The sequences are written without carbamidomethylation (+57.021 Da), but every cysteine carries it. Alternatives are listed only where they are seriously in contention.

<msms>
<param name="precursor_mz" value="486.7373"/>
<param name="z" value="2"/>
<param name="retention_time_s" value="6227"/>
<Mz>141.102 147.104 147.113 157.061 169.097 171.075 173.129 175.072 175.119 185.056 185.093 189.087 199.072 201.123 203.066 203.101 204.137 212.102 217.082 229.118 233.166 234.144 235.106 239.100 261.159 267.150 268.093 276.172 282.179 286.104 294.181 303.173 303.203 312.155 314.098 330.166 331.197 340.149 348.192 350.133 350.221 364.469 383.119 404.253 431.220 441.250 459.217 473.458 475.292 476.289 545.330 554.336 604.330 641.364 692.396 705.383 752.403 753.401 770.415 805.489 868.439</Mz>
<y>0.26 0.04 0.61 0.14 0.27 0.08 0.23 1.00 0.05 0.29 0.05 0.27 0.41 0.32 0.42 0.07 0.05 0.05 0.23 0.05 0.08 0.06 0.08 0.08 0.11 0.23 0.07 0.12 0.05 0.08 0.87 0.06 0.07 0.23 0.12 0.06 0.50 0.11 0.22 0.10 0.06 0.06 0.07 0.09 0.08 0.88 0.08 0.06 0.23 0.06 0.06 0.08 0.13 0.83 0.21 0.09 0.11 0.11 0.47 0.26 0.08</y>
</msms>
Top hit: DSESIFFK 99%
Elemental formula: C45H65N9O15 | Calculated monoisotopic mass: 971.4600 Da | Matched intensity: 65% | Precursor neutral mass: 971.460 Da | Order not fixed by the main ion series: D1-S2
Peak identities:
147.113  y1
173.129  int SI-28
175.072  a2
185.056  b2-18
189.087  int SE-28
199.072  int SE-18
201.123  int SI
203.066  b2
217.082  int SE
233.166  int IF-28
261.159  int IF
276.172  y2-18
294.181  y2
312.155  int ESI-18
314.098  b3-18
330.166  int ESI
348.192  int SIF
441.250  y3
554.336  y4
641.364  y5
752.403  y6-18
770.415  y6

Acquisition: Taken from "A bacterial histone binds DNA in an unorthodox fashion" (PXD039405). Sample details: organism: Bdellovibrio bacteriovorus; material: cells; extract: whole cell extract; method: Q Exactive, HCD, 120 min gradient. Digestion of the proteins employed trypsin. How were the ions fragmented? By HCD.